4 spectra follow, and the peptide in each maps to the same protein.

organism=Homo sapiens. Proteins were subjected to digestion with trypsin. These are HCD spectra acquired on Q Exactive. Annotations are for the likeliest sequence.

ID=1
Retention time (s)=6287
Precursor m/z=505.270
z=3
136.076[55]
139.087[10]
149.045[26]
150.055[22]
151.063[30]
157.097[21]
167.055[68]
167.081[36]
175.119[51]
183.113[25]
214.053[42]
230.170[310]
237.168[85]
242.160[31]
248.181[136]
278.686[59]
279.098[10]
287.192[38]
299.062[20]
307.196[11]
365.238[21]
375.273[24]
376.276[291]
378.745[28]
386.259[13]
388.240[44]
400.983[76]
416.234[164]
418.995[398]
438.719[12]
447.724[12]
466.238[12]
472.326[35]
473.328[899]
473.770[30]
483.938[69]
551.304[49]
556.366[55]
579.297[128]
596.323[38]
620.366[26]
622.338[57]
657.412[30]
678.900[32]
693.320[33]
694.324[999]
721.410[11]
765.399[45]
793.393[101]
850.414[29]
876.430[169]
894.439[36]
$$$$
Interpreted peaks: 376.276: y_1 +K(+229.16); 473.328: y_2 +P; 237.168: y_2(2+); 620.366: y_3 +M(+15.99); 721.410: y_4 +T; 287.192: b_1 +(+229.16)-G; 416.234: b_2 +E; 579.297: b_3 +Y; 694.324: b_4 +D; 793.393: b_5 +V; 894.439: b_6 +T; 556.366: y_3-64; 657.412: y_4-64; 876.430: b_6-18; 388.240: a_2; 551.304: a_3; 765.399: a_5; 483.938: parent-64(3+); 279.098: int YD; 136.076: immonium Y; 230.170: intact tag
Putative IDs:
  (+229.16)-GEYDVTM(+15.99)PK(+229.16) [99%]

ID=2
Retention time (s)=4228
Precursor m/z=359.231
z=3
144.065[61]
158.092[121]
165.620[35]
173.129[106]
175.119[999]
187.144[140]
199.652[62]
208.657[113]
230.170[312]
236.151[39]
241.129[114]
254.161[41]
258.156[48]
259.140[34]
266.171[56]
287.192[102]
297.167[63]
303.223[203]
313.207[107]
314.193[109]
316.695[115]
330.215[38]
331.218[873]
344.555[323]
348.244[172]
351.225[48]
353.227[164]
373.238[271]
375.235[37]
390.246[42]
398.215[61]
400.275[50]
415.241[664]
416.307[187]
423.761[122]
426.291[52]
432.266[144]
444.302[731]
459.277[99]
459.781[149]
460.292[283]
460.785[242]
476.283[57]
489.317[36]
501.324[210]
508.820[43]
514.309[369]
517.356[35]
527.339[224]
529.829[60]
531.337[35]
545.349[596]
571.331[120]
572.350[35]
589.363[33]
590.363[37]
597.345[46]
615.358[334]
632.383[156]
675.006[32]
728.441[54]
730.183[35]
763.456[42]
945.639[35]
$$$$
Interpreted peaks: 175.119: y_1 +R; 432.266: y_3 +TR; 531.337: y_4 +V; 266.171: y_4(2+); 632.383: y_5 +T; 316.695: y_5(2+); 373.238: y_6(2+) +I; 331.218: b_1 +(+229.16)-T; 444.302: b_2 +I; 545.349: b_3 +T; 158.092: y_1-17; 313.207: y_2-18; 314.193: y_2-17; 415.241: y_3-17; 514.309: y_4-17; 615.358: y_5-17; 728.441: y_6-17; 426.291: b_2-18; 527.339: b_3-18; 303.223: a_1; 416.307: a_2; 517.356: a_3; 353.227: parent-18(3+); 258.156: int TR; 230.170: intact tag
Putative IDs:
  (+229.16)-TITVTRR [98%]

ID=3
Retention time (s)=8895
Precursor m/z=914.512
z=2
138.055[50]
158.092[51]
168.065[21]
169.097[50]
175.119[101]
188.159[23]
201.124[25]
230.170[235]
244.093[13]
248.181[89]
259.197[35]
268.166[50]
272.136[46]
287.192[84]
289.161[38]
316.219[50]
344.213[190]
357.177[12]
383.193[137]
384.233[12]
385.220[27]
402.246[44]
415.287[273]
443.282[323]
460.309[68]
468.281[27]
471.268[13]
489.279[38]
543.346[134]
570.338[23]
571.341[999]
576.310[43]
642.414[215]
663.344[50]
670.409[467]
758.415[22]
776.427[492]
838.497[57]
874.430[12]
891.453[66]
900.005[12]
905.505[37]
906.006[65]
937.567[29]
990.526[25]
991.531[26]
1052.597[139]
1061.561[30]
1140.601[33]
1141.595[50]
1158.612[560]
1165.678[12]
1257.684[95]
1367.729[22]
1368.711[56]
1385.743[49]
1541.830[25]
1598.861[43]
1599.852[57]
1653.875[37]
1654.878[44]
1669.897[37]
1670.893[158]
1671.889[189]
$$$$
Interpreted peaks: 175.119: y_1 +R; 289.161: y_3 +GG; 402.246: y_4 +L; 489.279: y_5 +S; 576.310: y_6 +S; 663.344: y_7 +S; 776.427: y_8 +I; 891.453: y_9 +D; 990.526: y_10 +V; 1061.561: y_11 +A; 1158.612: y_12 +P; 1257.684: y_13 +V; 1385.743: y_14 +Q; 1541.830: y_16 +GV; 287.192: b_1 +(+229.16)-G; 344.213: b_2 +G; 443.282: b_3 +V; 571.341: b_4 +Q; 670.409: b_5 +V; 838.497: b_7 +PA; 937.567: b_8 +V; 1052.597: b_9 +D; 1165.678: b_10 +I; 158.092: y_1-17; 272.136: y_3-17; 384.233: y_4-18; 385.220: y_4-17; 471.268: y_5-18; 758.415: y_8-18; 874.430: y_9-17; 1140.601: y_12-18; 1141.595: y_12-17; 1367.729: y_14-18; 1368.711: y_14-17; 259.197: a_1; 316.219: a_2; 415.287: a_3; 543.346: a_4; 642.414: a_5; 905.505: parent-18(2+); 169.097: int PA; 201.124: int IS; 268.166: int VPA; 383.193: int PAVD; 230.170: intact tag; 906.006: parent-18(2+) iso1; 991.531: y_10 iso1
Putative IDs:
  (+229.16)-GGVQVPAVDISSSLGGR [99%]

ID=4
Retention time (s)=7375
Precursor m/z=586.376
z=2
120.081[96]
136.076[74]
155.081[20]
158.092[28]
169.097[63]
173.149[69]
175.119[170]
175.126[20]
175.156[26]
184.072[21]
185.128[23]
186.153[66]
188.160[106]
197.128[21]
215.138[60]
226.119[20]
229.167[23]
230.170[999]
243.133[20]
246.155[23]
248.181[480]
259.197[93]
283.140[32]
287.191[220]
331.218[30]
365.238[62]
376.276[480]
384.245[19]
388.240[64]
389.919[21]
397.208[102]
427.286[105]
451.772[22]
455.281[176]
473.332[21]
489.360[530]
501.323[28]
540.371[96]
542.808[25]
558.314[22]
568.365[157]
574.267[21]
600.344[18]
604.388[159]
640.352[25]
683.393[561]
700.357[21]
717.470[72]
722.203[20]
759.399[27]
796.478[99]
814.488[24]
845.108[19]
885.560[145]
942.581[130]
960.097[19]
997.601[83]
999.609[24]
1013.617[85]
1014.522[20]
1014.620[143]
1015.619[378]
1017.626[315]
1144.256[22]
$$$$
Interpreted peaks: 376.276: y_1 +K(+229.16); 489.360: y_2 +I; 604.388: y_3 +D; 717.470: y_4 +L; 885.560: y_6 +PA; 287.191: b_1 +(+229.16)-G; 384.245: b_2 +P; 455.281: b_3 +A; 568.365: b_4 +L; 683.393: b_5 +D; 796.478: b_6 +I; 259.197: a_1; 427.286: a_3; 540.371: a_4; 397.208: int PALD; 230.170: intact tag
Putative IDs:
  (+229.16)-GPALDIK(+229.16) [99%]

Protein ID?
Neuroblast differentiation-associated protein AHNAK (AHNAK, Q09666).